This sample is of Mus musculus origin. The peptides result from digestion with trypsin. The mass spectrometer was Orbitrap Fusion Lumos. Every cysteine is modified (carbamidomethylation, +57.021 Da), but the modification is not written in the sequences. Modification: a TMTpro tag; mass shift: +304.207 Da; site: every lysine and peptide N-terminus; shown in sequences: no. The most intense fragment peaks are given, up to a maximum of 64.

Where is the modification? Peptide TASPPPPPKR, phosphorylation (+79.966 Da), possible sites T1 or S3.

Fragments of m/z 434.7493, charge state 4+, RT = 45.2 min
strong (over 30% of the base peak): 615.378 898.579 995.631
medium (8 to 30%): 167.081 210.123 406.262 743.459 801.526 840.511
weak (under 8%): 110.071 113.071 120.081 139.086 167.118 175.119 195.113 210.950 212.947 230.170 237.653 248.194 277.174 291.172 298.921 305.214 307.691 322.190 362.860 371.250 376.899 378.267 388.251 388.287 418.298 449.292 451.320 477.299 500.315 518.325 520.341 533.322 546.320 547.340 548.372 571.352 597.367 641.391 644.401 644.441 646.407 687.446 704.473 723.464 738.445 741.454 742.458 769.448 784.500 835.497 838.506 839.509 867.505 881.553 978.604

Site = S3; peptide = TAS(+79.97)PPPPPKR. Checked against b1 at 406.262 and b2 at 477.299: S3 fits, no fit for T1.

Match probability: 99%
Peak assignments:
175.119 → y1
704.473 → y3
801.526 → y4
898.579 → y5
995.631 → y6
406.262 → b1
477.299 → b2
687.446 → y3-NH3
784.500 → y4-NH3
881.553 → y5-NH3
978.604 → y6-NH3
546.320 → b3-H3PO4
378.267 → a1
305.214 → intact tag